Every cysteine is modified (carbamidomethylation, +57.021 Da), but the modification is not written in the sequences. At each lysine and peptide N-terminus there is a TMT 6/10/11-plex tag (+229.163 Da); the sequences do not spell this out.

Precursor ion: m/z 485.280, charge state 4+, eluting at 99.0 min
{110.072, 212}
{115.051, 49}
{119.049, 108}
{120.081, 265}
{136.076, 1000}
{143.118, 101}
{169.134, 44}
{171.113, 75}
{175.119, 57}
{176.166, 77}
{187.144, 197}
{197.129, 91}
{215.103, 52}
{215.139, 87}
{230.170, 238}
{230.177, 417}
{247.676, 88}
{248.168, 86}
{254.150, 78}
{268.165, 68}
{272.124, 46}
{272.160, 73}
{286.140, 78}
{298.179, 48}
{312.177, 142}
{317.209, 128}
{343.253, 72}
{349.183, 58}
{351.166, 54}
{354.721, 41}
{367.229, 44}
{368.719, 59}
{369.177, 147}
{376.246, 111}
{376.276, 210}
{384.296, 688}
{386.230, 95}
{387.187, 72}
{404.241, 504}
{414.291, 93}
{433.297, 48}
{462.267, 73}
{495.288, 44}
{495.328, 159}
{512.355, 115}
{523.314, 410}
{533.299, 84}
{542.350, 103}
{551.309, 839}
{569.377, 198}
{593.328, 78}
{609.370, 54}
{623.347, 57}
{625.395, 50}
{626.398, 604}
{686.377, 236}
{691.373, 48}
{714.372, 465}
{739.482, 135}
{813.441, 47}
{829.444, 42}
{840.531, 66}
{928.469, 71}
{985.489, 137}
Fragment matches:
m/z 175.12: y1 +R
m/z 349.18: y3 +SS
m/z 462.27: y4 +L
m/z 691.37: y6 +TQ
m/z 367.23: b1 +H
m/z 495.29: b2 +Q
m/z 623.35: b3 +Q
m/z 312.18: b3^2
m/z 368.72: b4^2 +L
m/z 593.33: y11-17^2
m/z 110.07: immonium H
m/z 230.17: tag ion
Sequence: HQQLLGEVLTQLSSR
Reliability: 90%
PTMs: only the fixed ones | Chemical formula: C81[13C]4H145N24[15N]O26 | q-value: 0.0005 | Neutral mass: 1937.091 Da | Stretches of unproven order: L5-L9, T10-Q11

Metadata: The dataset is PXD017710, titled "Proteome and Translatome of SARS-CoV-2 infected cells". Source species: Homo sapiens. Experimental condition: run type: fraction series; material: cells; fraction: 7. Digestion was done with trypsin. Instrument and fragmentation method: Q Exactive HF, HCD.